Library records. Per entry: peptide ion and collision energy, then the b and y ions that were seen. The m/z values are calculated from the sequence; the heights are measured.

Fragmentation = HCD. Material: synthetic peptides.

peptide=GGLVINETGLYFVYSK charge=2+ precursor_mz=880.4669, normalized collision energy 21
1320.647:100 (y11)
327.203:97 (b4)
1077.562:76 (y9)
397.208:62 (y3)
440.287:62 (b5)
976.514:59 (y8)
1433.731:55 (y12)
228.134:41 (b3)
806.408:38 (y6)
643.345:31 (y5)
1206.604:31 (y10)
234.145:28 (y2)
496.277:24 (y4)
683.372:24 (b7)
766.903:17 (y13++)
784.420:17 (b8)
954.525:17 (b10)
717.369:14 (y12++)
919.492:14 (y7)
1117.589:14 (b11)
1363.726:14 (b13)
554.330:10 (b6)
823.445:7 (y14++)
841.441:7 (b9)
1264.657:7 (b12)
147.113:3 (y1)
851.956:3 (y15++)
1526.789:3 (b14)

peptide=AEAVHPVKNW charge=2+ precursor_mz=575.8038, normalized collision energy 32
272.124:100 (b3)
643.356:100 (y5)
508.251:76 (b5)
201.087:68 (b2)
447.235:34 (y3)
780.415:32 (y6)
390.711:29 (y6++)
205.097:24 (y1)
319.140:24 (y2)
832.468:24 (b8)
371.193:15 (b4)
540.285:15 (y9++)
704.373:15 (b7)
950.521:15 (y8)
473.759:12 (b9++)
475.764:12 (y8++)
605.304:12 (b6)
546.303:10 (y4)
879.484:7 (y7)

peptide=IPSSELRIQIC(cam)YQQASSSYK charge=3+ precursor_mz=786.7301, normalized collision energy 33
1074.523:100 (y18++)
1123.050:58 (y19++)
1031.007:45 (y17++)
642.309:27 (y6)
571.272:26 (y5)
770.368:26 (y7)
147.113:24 (y1)
1061.490:22 (y9)
898.427:20 (y8)
922.970:20 (y15++)
310.176:19 (y2)
1221.521:18 (y10)
211.144:14 (b2)
484.240:14 (y4)
397.208:12 (y3)
987.491:12 (y16++)
1024.579:12 (b9)
512.793:9 (b9++)
1334.604:5 (y11)
783.436:4 (b7)
514.251:3 (b5)
866.428:3 (y14++)

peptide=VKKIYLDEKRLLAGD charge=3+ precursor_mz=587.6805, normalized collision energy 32
191.066:100 (y2)
134.045:94 (y1)
750.469:64 (b12++)
785.988:63 (b13++)
767.435:30 (y13++)
814.498:30 (b14++)
262.103:28 (y3)
637.385:23 (b10++)
693.927:22 (b11++)
228.171:16 (b2)
644.373:13 (y6)
703.388:12 (y12++)
356.266:11 (b3)
1016.537:11 (y9)
632.413:7 (b5)
745.497:7 (b6)
469.350:5 (b4)
375.187:3 (y4)
1273.763:3 (b10)

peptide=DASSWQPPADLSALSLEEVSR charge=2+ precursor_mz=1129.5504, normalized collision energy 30
792.417:100 (y15++)
1583.828:78 (y15)
1203.658:16 (y11)
819.421:14 (y7)
1090.574:13 (y10)
1486.775:13 (y14)
490.262:12 (y4)
187.071:8 (b2)
262.151:5 (y2)
619.305:5 (y5)
932.505:5 (y8)
1003.542:5 (y9)
361.135:4 (b4)
547.215:4 (b5)
743.891:4 (y14++)
675.273:3 (b6)
1318.685:3 (y12)
732.389:2 (y6)

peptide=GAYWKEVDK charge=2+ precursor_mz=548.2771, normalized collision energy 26
484.248:100 (y7++)
804.425:44 (y6)
618.346:37 (y5)
147.113:27 (y1)
490.251:19 (y4)
262.140:18 (y2)
292.129:18 (b3)
967.488:18 (y7)
519.766:17 (y8++)
949.441:17 (b8)
361.208:11 (y3)
402.716:11 (y6++)
129.066:9 (b2)
478.208:9 (b4)
735.346:8 (b6)
834.414:8 (b7)
606.303:2 (b5)

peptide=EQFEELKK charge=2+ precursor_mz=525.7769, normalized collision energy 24
793.445:100 (y6)
646.377:32 (y5)
258.108:30 (b2)
147.113:24 (y1)
397.226:16 (y6++)
388.292:15 (y3)
275.208:14 (y2)
461.256:11 (y7++)
904.441:7 (b7)
776.346:4 (b6)
405.177:3 (b3)
663.262:3 (b5)
534.219:2 (b4)
921.504:1 (y7)